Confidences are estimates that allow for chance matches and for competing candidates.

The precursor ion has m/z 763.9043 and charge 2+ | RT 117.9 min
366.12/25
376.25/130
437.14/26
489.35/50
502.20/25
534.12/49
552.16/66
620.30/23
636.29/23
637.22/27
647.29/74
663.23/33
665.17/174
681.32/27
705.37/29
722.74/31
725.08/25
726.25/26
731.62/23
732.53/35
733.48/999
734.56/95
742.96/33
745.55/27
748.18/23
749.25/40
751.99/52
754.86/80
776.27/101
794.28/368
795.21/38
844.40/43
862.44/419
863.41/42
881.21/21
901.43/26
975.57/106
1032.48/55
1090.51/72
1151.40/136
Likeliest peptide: YSDADIEPFLK[TMT6plex]
Match probability: 0.99
PTMs: a TMT 6/10/11-plex tag on K11; Molecular formula: C68[13C]4H108N13[15N]O22; Precursor mass error: +4.8 ppm; Explained intensity: 84%; Cleavages seen: 8 of 10; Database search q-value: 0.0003; Source protein: Cytoskeleton-associated protein 5 (CKAP5, Q14008); Protein positions: 1860-1870; Organism: Homo sapiens; Precursor neutral mass: 1525.794 Da; Residues the ladder does not order: Y1-D3
Peak identities: 376.25 is y(1), 489.35 is y(2), 636.29 is y(3), 733.48 is y(4), 862.44 is y(5), 975.57 is y(6), 1090.51 is y(7), 366.12 is b(3), 437.14 is b(4), 552.16 is b(5), 665.17 is b(6), 794.28 is b(7), 1151.40 is b(10), 844.40 is y(5)-H2O, 534.12 is b(5)-H2O, 647.29 is b(6)-H2O, 776.27 is b(7)-H2O, 637.22 is a(6), 754.86 is p-H2O++, 734.56 is y(4) iso1, 795.21 is b(7) iso1

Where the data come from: Species: Homo sapiens. Cleaved with trypsin. The mass spectrometer used was Orbitrap Fusion, with CID as the fragmentation method. Fragment tolerance: 0.5 m/z.